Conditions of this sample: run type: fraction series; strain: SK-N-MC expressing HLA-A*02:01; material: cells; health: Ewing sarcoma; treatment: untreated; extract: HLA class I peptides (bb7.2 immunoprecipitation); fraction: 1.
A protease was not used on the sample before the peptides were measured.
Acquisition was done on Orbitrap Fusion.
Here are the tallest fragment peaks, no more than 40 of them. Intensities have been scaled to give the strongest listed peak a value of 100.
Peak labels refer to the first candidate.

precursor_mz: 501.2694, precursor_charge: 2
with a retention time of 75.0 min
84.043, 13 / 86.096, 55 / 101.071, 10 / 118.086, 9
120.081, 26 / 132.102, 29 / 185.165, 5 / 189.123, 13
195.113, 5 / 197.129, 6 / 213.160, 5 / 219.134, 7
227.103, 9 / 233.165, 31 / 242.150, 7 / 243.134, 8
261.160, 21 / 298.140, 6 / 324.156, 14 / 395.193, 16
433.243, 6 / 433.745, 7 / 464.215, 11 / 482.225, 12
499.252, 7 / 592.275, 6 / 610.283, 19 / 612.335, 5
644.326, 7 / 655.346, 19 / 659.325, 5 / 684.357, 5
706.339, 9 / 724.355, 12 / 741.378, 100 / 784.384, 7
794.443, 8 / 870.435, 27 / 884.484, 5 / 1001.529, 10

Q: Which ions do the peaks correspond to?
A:
Imm-E-H2O: 84.043
Imm-L/I: 86.096
Imm-Q: 101.071
Imm-F: 120.081
y1: 132.102
int. PP: 195.113
int. PE: 227.103
a2: 233.165
y2-H2O: 242.150
y2-NH3: 243.134
b2: 261.160
int. PEA: 298.140
int. PPE: 324.156
int. PPEA: 395.193
int. PPEAS: 482.225
int. PPEASQ: 610.283
y6: 644.326
b6: 655.346
y7: 741.378
b8: 870.435
precursor: 1001.529

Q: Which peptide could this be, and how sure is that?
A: FLPPEASQL [near certain, 99%]

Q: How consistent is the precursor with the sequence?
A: The mass error is +1.3 ppm, as the calculated m/z is 501.2687.

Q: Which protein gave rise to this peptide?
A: Heterogeneous nuclear ribonucleoprotein U-like protein 1 (HNRNPUL1, Q9BUJ2), residues 153 to 161.

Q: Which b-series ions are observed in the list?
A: b2, b6 and b8.

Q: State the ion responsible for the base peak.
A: The peak at m/z 741.378 is assigned to y7, which represents the last 7 residues (PPEASQL), charge 1+.